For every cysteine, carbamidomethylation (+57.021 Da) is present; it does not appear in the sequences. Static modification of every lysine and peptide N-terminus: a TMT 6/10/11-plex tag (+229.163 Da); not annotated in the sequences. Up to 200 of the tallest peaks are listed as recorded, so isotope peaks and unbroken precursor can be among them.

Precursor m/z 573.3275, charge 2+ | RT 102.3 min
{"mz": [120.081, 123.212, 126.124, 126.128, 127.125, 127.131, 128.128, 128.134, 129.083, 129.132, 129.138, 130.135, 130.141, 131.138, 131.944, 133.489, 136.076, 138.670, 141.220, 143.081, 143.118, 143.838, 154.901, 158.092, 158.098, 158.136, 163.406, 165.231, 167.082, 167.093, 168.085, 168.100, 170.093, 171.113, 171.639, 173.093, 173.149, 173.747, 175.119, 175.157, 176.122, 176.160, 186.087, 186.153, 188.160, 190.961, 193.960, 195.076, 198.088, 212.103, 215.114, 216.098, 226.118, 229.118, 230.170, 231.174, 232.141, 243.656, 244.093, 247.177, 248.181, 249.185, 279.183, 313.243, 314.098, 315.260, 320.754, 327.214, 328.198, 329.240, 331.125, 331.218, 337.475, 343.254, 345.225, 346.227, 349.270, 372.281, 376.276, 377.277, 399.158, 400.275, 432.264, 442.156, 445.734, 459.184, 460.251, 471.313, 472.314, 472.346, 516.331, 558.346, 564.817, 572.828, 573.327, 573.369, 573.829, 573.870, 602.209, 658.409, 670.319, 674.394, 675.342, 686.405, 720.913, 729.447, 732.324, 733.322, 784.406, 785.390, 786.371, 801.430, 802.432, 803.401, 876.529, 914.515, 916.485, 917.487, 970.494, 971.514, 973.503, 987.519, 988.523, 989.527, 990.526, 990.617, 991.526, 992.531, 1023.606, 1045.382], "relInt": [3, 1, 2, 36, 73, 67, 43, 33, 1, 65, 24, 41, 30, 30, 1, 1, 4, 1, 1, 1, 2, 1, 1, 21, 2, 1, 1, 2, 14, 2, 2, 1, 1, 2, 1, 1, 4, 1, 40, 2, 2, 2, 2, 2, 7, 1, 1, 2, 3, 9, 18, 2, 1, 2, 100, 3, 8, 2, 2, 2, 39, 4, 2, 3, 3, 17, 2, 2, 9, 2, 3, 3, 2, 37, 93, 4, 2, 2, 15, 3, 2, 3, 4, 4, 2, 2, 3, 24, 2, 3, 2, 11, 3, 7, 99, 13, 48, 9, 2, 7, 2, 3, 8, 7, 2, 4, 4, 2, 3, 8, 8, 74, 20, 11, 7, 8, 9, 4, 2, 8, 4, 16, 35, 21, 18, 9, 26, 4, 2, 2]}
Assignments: 126.124 (tag reporter), 126.128 (tag reporter), 127.125 (tag reporter), 127.131 (tag reporter), 128.128 (tag reporter), 128.134 (tag reporter), 129.132 (tag reporter), 129.138 (tag reporter), 130.135 (tag reporter), 130.141 (tag reporter), 131.138 (tag reporter), 143.118 (internal LG-28), 158.092 (y1-17), 171.113 (internal LG), 175.119 (y1), 176.122 (y1+i), 198.088 (internal QS-18), 215.114 (y2-17), 216.098 (internal QS), 229.118 (internal DL), 230.170 (tag ion), 231.174 (tag ion+i), 232.141 (y2), 244.093 (internal QD), 315.260 (a1), 327.214 (y3-18), 328.198 (y3-17), 331.125 (internal SQD), 343.254 (b1), 345.225 (y3), 346.227 (y3+i), 459.184 (internal QSQD), 460.251 (y4), 471.313 (b2), 472.314 (b2+i), 558.346 (b3), 564.817 (precursor-17^2), 573.327 (precursor^2), 573.829 (precursor^2+i), 658.409 (a4), 675.342 (y6), 686.405 (b4), 784.406 (b5-17), 785.390 (y7-18), 786.371 (y7-17), 801.430 (b5), 802.432 (b5+i), 803.401 (y7), 914.515 (b6)
Leading candidate: LQSQDLGR
Match probability: 0.99
Modifications: only the fixed ones
Mass error: +0.1 ppm
Intensity explained: 74%
Cleavages seen: 7 of 7
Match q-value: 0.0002
Protein: Spectrin beta chain, non-erythrocytic 2 (SPTBN2, O15020)
Location: 554-561
Taxon: Homo sapiens
Precursor neutral mass: 1144.640 Da
Residues the ladder does not order: none

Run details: The sample comes from Homo sapiens. Recorded for this sample: material: lung tissue; clinical group: never-smoker lung adenocarcinoma without EGFR or ALK alteration; extract: tryptic peptides, high-pH reversed-phase fraction, global proteome; fraction: 13. Enzyme used for proteolysis: trypsin. Acquisition details: instrument Q Exactive, fragmentation HCD.